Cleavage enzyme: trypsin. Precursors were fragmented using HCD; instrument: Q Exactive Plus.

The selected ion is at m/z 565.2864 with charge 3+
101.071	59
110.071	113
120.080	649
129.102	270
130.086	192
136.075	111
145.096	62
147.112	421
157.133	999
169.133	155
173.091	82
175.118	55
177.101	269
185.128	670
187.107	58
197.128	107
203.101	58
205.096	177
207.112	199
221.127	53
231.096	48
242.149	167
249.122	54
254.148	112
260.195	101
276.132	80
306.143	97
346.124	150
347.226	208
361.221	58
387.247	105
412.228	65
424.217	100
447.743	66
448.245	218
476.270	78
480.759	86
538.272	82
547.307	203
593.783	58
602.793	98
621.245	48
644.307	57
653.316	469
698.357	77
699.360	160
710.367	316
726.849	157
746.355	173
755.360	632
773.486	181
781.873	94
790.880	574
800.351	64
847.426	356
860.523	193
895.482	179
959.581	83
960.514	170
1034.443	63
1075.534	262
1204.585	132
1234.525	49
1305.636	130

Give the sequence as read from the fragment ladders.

Converting the precursor at m/z 565.2864 (3+) to neutral mass gives 1692.837 Da.

The y ions, taken from the C-terminus, build up from water plus a proton (19.018):
y1 147.112: +128.094 = K
y2 260.195: +113.083 = L/I
y3 347.226: +87.031 = S
y4 476.270: +129.044 = E
y5 547.307: +71.037 = A
y6 710.367: +163.060 = Y
y8 960.514: +250.147 = a gap that may be H + L/I (this step gives no order)
y9 1075.534: +115.020 = D
y10 1204.585: +129.051 = E
y11 1305.636: +101.051 = T
Last y ion to MH+: 388.21 = a stretch of undetermined residues

b ladder, starting at 1.007 for a proton, read from the N-terminus:
b2 185.128: +184.121 = a gap that may be A + L/I (this step gives no order)
b3 242.149: +57.021 = G

Joining the ladders at b 242.149 and y 1305.636: 147.07 = F

Result: [gap 184.121]GFTED[gap 250.147]YAESLK, incomplete where a mass is shown. Mass does not tell L from I, so L stands for either.

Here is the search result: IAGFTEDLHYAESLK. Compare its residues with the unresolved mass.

Gap 184.121 -> IA (184.121)
Gap 250.147 -> LH (250.143)
Total: 1692.836 Da calculated, 1692.837 Da from the precursor.

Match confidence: very high
Peak labels: a2+ (157.133), b2+ (185.128), imm F (120.080), y13++ (755.360), y14++ (790.880), y11++ (653.316), y1+ (147.112), precursor++ (847.426), y6+ (710.367), y1-H2O+ (129.102), internal GF-CO (177.101), y9+ (1075.534), y3+ (347.226), y5+ (547.307), y1-NH3+ (130.086), internal GF (205.096), y13-H2O++ (746.355), y8+ (960.514), b3+ (242.149), y12++ (726.849), internal TED (346.124), y10+ (1204.585), y11+ (1305.636), imm H (110.071), imm Y (136.075), y2+ (260.195), y7++ (424.217), y10++ (602.793), internal GFT (306.143), y14-H2O++ (781.873), y8++ (480.759), y9++ (538.272), internal AGF (276.132), y4+ (476.270), y10-H2O++ (593.783), internal TE-CO (203.101), y11-H2O++ (644.307), internal FT (249.122), internal FT-CO (221.127), internal TE (231.096)